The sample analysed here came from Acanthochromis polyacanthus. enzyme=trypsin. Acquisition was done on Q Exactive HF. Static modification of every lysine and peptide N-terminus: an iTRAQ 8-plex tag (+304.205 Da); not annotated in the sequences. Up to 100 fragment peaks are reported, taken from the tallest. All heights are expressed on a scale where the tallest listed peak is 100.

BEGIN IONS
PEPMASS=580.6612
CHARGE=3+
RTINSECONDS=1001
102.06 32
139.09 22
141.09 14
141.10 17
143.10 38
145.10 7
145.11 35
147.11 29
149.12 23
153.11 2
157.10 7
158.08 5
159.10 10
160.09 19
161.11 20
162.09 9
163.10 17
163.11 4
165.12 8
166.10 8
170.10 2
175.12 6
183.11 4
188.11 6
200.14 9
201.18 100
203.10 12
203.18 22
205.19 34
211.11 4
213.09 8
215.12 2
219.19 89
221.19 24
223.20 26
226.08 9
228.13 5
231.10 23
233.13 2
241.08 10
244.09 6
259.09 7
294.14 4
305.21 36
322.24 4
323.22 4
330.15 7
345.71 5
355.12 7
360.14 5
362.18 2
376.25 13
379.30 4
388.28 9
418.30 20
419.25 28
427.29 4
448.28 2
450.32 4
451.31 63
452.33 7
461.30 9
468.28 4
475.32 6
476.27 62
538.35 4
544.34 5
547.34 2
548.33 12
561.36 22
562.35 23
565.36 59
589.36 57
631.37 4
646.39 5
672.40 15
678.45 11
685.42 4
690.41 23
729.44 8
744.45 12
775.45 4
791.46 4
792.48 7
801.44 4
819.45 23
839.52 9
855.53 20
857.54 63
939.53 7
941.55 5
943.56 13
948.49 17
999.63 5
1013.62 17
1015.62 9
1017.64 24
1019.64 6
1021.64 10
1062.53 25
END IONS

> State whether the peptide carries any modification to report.
Negative.

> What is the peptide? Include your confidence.
NGITEENLNK, 99%

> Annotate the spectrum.
y1 451.31, b2 476.27, y2 565.36, b3 589.36, intact tag 305.21, E immonium 102.06, b1 419.25, b7 1062.53, b5 819.45, b4 690.41, a3 561.36, b6 948.49, b4-H2O 672.40, y2-NH3 548.33, y3 678.45, y4 792.48, int. TEE 360.14, y4-NH3 775.45, b5-H2O 801.44, a2 448.28, y2-H2O 547.34

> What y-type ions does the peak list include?
y1, y2, y3 and y4.